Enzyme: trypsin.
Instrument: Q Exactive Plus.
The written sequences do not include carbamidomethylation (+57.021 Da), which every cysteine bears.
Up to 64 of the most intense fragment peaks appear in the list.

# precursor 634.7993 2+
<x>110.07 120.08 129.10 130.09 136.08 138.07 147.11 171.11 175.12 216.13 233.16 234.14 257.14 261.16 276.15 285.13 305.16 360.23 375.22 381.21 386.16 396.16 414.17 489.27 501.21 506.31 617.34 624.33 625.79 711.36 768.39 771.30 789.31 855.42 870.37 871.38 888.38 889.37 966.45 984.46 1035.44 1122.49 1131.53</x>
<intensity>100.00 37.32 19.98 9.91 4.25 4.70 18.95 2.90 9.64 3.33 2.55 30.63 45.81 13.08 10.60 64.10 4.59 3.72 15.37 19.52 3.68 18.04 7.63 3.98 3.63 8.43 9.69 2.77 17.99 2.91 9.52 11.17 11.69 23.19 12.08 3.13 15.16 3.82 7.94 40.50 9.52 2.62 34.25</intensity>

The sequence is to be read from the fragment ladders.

The precursor, m/z 634.7993 with charge state 2+, has neutral mass 1267.584 Da.

The y series is read from the C-terminus and starts from water plus a proton (19.018):
y1 147.11: +128.09 = K
y2 234.14: +87.03 = S
y3 381.21: +147.07 = F
y? 624.33: +243.12 = a mass that would fit D + K, or G + W, or R + S
y? 711.36: +87.03 = S
y? 768.39: +57.03 = G
y? 855.42: +87.03 = S
y? 984.46: +129.04 = E
y? 1131.53: +147.07 = F
Beyond the last y ion, up to the whole peptide (MH+): 137.06 = H

Reading from the N-terminal end, the b series starts at a proton (1.007):
b2 285.13: +284.12 = a mass that would fit F + H
b3 414.17: +129.04 = E
b4 501.21: +87.04 = S
b? 789.31: +288.10 = a mass that would fit C(+57.02) + Q
b? 888.38: +99.07 = V
b? 1035.44: +147.06 = F
Interval from the last b ion to the full peptide (MH+ less H2O): 215.14 = a mass that would fit K + S

The complement of y 624.33 lies 144.04 from b 789.31: a mass that would fit G + S

From these steps alone: HFESGS(144.04 Da)VFSK.

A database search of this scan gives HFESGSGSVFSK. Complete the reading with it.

144.04: GS, 144.053 by calculation
Total: 1267.583 Da calculated, 1267.584 Da from the precursor.

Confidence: 99%
Ion assignments:
mz,ion
110.07,H immonium
120.08,F immonium
129.10,y(1)-H2O
130.09,y(1)-NH3
147.11,y(1)
216.13,y(2)-H2O
234.14,y(2)
257.14,a(2)
285.13,b(2)
381.21,y(3)
386.16,b(8)-H2O++
396.16,b(3)-H2O
414.17,b(3)
501.21,b(4)
624.33,y(6)
625.79,p-H2O++
711.36,y(7)
768.39,y(8)
771.30,b(8)-H2O
789.31,b(8)
855.42,y(9)
870.37,b(9)-H2O
888.38,b(9)
966.45,y(10)-H2O
984.46,y(10)
1035.44,b(10)
1131.53,y(11)